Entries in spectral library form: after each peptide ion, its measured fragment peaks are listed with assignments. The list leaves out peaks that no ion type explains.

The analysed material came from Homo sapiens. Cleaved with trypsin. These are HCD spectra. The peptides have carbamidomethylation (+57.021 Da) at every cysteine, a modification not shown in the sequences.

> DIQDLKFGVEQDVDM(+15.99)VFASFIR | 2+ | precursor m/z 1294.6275
175.119	212	y1
201.123	290	a2
229.118	217	b2
242.150	151	internal-IQ
244.093	544	internal-QD
288.203	125	y2
339.166	79	b3-H2O
340.150	100	b3-NH3
357.177	543	b3
435.271	273	y3
454.195	103	b4-H2O
455.175	131	b4-NH3
472.204	999	b4
522.304	467	y4
557.293	191	a5
567.273	80	b5-H2O
585.287	478	b5
593.340	466	y5
713.345	145	y12-H2O 2+
740.409	605	y6
839.476	190	y7
922.513	179	y8-CH4SO
986.515	186	y8
1037.546	178	y9-CH4SO
1101.536	220	y9
1136.617	130	y10-CH4SO
1200.608	138	y10
1251.638	144	y11-CH4SO
1315.633	207	y11
1379.688	142	y12-CH4SO
1426.674	90	y12-NH3
1443.697	210	y12
1508.735	282	y13-CH4SO
1554.725	57	y13-H2O
1572.740	415	y13
1728.824	397	y15
1811.896	206	y16-CH4SO
1875.898	283	y16
Assignment confidence: 0.90

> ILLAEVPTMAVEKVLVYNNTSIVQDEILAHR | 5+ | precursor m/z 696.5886
136.076	250	immonium Y
157.134	172	internal-LA-CO
175.120	218	y1
185.130	326	internal-LA
185.166	553	internal-VL-CO
199.181	999	a2
201.088	215	internal-AE
201.124	120	internal-SI
213.161	655	internal-VL
227.176	874	b2
300.157	119	internal-AEV
312.179	249	y2
312.230	147	internal-VLV
314.172	450	internal-LAE
326.173	125	internal-EVP
340.261	158	b3
383.218	399	y3
413.241	250	internal-LAEV
427.259	110	internal-LLAE
496.302	423	y4
540.343	116	b5
540.796	211	y9 2+
597.338	151	y10 2+
609.387	158	y5
639.410	263	b6
640.855	557	y11 2+
691.380	253	y12 2+
738.427	214	y6
748.401	203	y13 2+
796.912	107	y14-NH3 2+
805.418	204	y14 2+
805.924	331	y14 2+ M+1
806.424	370	y14 2+ M+2
853.457	301	y7
878.445	132	y15-NH3 2+
878.945	157	y15-NH3 2+ M+1
886.955	210	y15 2+
887.456	429	y15 2+ M+1
887.957	763	y15 2+ M+2
936.493	185	y16 2+
936.993	237	y16 2+ M+1
947.514	165	y25 3+
981.517	340	y8
1080.586	301	y9
Assignment confidence: 0.99

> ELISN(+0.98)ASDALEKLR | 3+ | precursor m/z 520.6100
102.055	157	a1
141.066	81	internal-AS-H2O
159.076	137	internal-AS
173.129	175	internal-IS-CO
175.119	222	y1
183.113	46	internal-IS-H2O
185.127	85	internal-AL
187.071	47	internal-N(+0.98)A
199.180	134	internal-LI-CO
201.123	221	internal-IS
203.066	82	internal-SN(+0.98)
215.139	597	a2
225.123	36	b2-H2O
227.176	47	internal-LI
243.134	306	b2
274.103	101	internal-SN(+0.98)A
288.202	44	y2
300.155	49	internal-DAL
365.235	121	y6 2+
422.748	40	y7 2+
466.262	139	y8 2+
501.782	430	y9 2+
545.340	37	y4
559.297	491	y10 2+
593.805	127	y11-H2O 2+
602.813	999	y11 2+
658.427	95	y5
729.461	121	y6
844.480	139	y7
931.519	209	y8
Assignment confidence: 0.90

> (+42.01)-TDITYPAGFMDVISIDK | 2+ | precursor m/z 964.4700
136.076	170	immonium Y
147.112	93	y1
197.128	133	internal-IT-H2O
201.123	123	internal-IS
215.139	148	internal-IT
226.118	66	internal-PAG
229.118	70	internal-DI
241.081	129	b2-H2O
247.075	119	internal-MD
259.092	391	b2
312.154	98	internal-DIT-H2O
330.166	103	internal-DIT
344.184	77	a3
372.177	186	b3
455.214	703	b4-H2O
462.261	104	y4
473.224	217	b4
575.345	98	y5
618.278	128	b5-H2O
619.255	135	internal-PAGFMD
646.831	63	y12 2+
674.406	70	y6
920.472	95	y8
1124.558	142	y10
1195.594	91	y11
1292.657	999	y12
1455.719	96	y13
1556.762	84	y14
Assignment confidence: 0.99

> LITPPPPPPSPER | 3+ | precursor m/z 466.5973
167.117	53	internal-PP-CO
171.112	107	internal-TP-CO
175.119	141	y1
187.143	25	internal-IT-CO
195.112	103	internal-PP
199.107	84	internal-TP
199.180	440	a2
215.139	26	internal-IT
227.102	26	internal-PE
227.175	199	b2
278.149	55	internal-TPP-H2O
293.151	38	y5 2+
296.159	54	internal-TPP
328.222	85	b3
341.679	180	y6 2+
381.202	29	y7-H2O 2+
384.187	90	y3-NH3
390.204	183	y7 2+
393.212	39	internal-TPPP
401.213	109	y3
407.266	50	b4-H2O
409.246	29	internal-ITPP
425.274	94	b4
438.731	171	y8 2+
487.258	114	y9 2+
488.245	103	y4
494.332	34	a5
504.317	162	b5-H2O
508.239	29	internal-PPSPE
522.328	475	b5
535.785	43	y10 2+
567.288	97	y5-H2O
585.297	999	y5
601.369	114	b6-H2O
619.380	165	b6
664.340	44	y6-H2O
665.327	80	y6-NH3
682.350	960	y6
761.392	33	y7-H2O
762.382	30	y7-NH3
779.402	381	y7
876.454	208	y8
973.507	206	y9
Assignment confidence: 0.99